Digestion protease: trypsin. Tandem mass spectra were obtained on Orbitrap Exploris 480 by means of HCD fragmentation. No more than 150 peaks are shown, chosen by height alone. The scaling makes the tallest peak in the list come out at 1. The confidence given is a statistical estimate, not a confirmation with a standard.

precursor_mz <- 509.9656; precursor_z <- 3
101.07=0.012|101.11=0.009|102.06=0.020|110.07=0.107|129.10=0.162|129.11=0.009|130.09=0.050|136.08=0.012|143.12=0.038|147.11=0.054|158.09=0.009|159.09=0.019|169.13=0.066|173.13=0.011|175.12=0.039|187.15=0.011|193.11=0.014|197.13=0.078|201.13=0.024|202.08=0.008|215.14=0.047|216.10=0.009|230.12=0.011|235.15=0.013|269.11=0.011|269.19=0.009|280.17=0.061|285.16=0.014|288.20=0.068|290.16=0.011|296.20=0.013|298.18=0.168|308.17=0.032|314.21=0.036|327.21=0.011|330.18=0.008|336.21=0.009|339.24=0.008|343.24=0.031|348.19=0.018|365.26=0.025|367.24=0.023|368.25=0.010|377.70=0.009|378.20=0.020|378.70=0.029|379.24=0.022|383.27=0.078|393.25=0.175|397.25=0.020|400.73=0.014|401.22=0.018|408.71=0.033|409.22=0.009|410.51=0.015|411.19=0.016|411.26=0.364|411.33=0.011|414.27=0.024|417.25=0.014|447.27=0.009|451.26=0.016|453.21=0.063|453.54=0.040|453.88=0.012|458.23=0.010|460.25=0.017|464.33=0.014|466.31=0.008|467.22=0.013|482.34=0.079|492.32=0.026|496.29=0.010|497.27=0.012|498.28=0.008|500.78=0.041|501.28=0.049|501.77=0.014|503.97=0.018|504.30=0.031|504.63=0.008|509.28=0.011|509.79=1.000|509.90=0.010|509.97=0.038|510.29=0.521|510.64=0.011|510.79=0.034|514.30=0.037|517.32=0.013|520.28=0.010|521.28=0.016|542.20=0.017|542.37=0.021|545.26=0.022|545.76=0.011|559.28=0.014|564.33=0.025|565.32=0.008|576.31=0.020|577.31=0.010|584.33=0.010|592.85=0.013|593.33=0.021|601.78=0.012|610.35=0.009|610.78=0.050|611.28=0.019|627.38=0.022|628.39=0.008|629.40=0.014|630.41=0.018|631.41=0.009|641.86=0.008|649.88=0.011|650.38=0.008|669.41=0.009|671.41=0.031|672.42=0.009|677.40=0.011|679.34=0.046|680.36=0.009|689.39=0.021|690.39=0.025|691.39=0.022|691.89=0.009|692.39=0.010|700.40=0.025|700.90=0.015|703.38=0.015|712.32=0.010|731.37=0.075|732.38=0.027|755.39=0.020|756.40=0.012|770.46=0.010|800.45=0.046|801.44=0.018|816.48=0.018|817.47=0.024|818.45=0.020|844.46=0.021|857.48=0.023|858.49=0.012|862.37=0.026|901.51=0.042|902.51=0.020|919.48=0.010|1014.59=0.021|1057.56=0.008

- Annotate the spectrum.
  a1	101.11
Imm-E	102.06
y1-H2O	129.10
y1-NH3	130.09
y1	147.11
y6-H2O++	327.21
y6++	336.21
y3	343.24
y4-NH3	397.25
y7++	400.73
b4	401.22
y4	414.27
y8++	451.26
b5-H2O	496.29
b5-NH3	497.27
precursor-H2O+++	503.97
precursor-H2O+++ iso1	504.30
precursor+++	509.97
b5	514.30
y5	542.37
b11-H2O++	584.33
y11++	592.85
b11++	593.33
b6-NH3	610.35
b6	627.38
b6 iso1	628.39
b12++	641.86
y12++	649.88
y12++ iso1	650.38
y6	671.41
y6 iso1	672.42
y13++	700.40
y13++ iso1	700.90
y7	800.45
b8	857.48
b8 iso1	858.49
y8	901.51
y8 iso1	902.51
y9	1014.59

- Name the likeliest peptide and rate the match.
  KTNGLLTEEKAPVK (0.99)

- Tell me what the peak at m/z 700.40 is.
  The peak at m/z 700.40 is y13++: the last 13 residues (TNGLLTEEKAPVK), charge 2+.